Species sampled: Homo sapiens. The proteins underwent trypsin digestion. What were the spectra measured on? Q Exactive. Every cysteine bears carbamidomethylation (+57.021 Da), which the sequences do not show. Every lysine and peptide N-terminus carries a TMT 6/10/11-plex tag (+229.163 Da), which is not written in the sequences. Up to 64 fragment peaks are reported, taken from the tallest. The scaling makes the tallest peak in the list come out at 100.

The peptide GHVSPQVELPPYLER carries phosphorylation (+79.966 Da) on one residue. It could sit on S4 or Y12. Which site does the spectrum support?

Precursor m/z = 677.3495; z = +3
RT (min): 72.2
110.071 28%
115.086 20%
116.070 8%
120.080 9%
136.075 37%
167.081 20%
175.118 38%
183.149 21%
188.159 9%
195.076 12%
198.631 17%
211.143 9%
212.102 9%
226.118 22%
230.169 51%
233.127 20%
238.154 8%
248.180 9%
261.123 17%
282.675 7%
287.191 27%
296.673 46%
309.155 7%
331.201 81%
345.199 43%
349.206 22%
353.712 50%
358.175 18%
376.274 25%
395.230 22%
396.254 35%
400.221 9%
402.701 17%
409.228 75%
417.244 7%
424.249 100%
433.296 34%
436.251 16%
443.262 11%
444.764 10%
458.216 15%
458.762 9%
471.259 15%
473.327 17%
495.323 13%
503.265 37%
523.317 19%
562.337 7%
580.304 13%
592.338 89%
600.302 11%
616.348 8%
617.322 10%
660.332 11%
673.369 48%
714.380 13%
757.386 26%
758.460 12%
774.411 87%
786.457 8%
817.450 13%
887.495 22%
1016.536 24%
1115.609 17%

Localization to S4 is in line with y6 at 774.411, y7 at 887.495 and y8 at 1016.536; localization to Y12 is not. The modification lies on S4, hence GHVS[+79.9663]PQVELPPYLER.

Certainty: near certain
Fragment assignments:
110.07 Imm-H
136.08 Imm-Y
175.12 y1
183.15 int LP-CO
211.14 int LP
226.12 int PQ
230.17 cleaved tag
233.13 int PY-CO
261.12 int PY
287.19 b1
296.67 b4-H3PO4²⁺
345.20 b5-H3PO4²⁺
358.18 int PPY
396.25 a2
400.22 y3-NH3
409.23 b6-H3PO4²⁺
417.24 y3
424.25 b2
458.22 b6²⁺
458.76 b7-H3PO4²⁺
471.26 int LPPY
495.32 a3
523.32 b3
580.30 y4
592.34 b4-H3PO4
600.30 int PPYLE
660.33 y5-NH3
757.39 y6-NH3
774.41 y6
817.45 b6-H3PO4
887.50 y7
1016.54 y8
1115.61 y9